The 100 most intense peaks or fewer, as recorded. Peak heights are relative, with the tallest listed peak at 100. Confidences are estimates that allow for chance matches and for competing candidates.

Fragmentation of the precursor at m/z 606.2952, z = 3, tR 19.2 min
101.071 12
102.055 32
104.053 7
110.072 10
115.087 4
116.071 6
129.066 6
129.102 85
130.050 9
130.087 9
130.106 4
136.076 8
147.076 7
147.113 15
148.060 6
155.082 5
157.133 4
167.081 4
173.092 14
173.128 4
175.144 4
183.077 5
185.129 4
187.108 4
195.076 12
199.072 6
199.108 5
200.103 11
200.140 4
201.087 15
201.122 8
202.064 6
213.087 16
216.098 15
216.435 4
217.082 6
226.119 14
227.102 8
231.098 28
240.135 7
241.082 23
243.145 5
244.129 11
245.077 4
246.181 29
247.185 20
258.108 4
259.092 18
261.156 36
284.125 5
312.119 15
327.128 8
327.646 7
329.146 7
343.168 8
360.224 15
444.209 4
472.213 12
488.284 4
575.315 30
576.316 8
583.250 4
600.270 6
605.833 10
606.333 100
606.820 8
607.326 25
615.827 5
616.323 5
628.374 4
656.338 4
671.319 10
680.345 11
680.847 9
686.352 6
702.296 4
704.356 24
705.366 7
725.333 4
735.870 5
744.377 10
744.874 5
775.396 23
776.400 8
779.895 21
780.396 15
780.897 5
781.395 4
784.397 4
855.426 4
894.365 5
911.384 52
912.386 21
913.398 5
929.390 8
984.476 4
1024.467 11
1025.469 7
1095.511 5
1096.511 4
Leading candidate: EEAQERADIAESQVNK - 0.99
Calculated monoisotopic mass: 1815.8599 Da; Error: +2.1 ppm; Intensity explained: 62%; Cleavages seen: 12 of 15; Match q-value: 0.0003; Neutral mass: 1815.864 Da
Peak identities:
101.071 Q immonium
102.055 a1
129.102 y1-H2O
130.087 y1-NH3
130.106 y1-H2O isotope
147.113 y1
157.133 internal IA-CO
173.092 internal EA-CO
183.077 internal EA-H2O
185.129 internal IA
199.072 internal ES-H2O
200.103 internal AQ
201.087 internal EA
216.098 internal SQ
217.082 internal ES
231.098 a2
241.082 b2-H2O
243.145 y2-H2O
244.129 y2-NH3
258.108 internal QE
259.092 b2
261.156 y2
312.119 b3-H2O
329.146 internal EAQ
360.224 y3
444.209 internal ESQV
472.213 internal ERAD
488.284 y4
575.315 y5
576.316 y5 isotope
615.827 y11++
616.323 y11++ isotope
680.345 y12++
680.847 y12++ isotope
686.352 y6-H2O
704.356 y6
705.366 y6 isotope
735.870 y13-NH3++
744.377 y13++
744.874 y13++ isotope
775.396 y7
776.400 y7 isotope
779.895 y14++
780.396 y14++ isotope
780.897 y14++ 2nd isotope
781.395 y14++ 3rd isotope
911.384 b8-H2O
912.386 b8-H2O isotope
929.390 b8
1024.467 b9-H2O
1025.469 b9-H2O isotope
1095.511 b10-H2O
1096.511 b10-H2O isotope

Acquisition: The sample was sourced from Siniperca chuatsi. The sample: material: fermented fish (Chouguiyu); treatment: spontaneous fermentation; time: 8 days fermentation; extract: peptide extract (0.01 M HCl, ethanol deproteinised). The workflow contained no protease digestion step. For these measurements the instrument was Q Exactive HF and fragmentation was done by HCD.